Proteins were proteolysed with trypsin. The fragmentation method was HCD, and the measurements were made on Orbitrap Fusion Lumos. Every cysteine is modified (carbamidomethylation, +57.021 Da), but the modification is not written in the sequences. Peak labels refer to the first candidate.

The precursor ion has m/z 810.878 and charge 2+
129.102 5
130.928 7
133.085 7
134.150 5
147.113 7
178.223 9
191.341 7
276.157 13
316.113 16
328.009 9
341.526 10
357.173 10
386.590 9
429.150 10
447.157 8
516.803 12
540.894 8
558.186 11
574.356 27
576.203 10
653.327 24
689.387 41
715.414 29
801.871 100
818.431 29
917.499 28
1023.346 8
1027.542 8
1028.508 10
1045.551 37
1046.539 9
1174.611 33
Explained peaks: 147.113 (y1+), 276.157 (y2+), 574.356 (y5+), 689.387 (y6+), 818.431 (y7+), 917.499 (y8+), 1045.551 (y9+), 1174.611 (y10+), 653.327 (y11++), 316.113 (b3+), 447.157 (b4+), 576.203 (b5+), 129.102 (y1-H2O+), 1027.542 (y9-H2O+), 429.150 (b4-H2O+), 558.186 (b5-H2O+), 801.871 (precursor-H2O++)
Likeliest peptide: EGEMEQVEN[Deamidated]GLKEK, near certain
PTMs: deamidation on N9
Molecular formula: C66H109N17O28S
Calculated mass: 1619.7349 Da
Share of listed intensity explained: 73%
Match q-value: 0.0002
Neutral mass: 1619.741 Da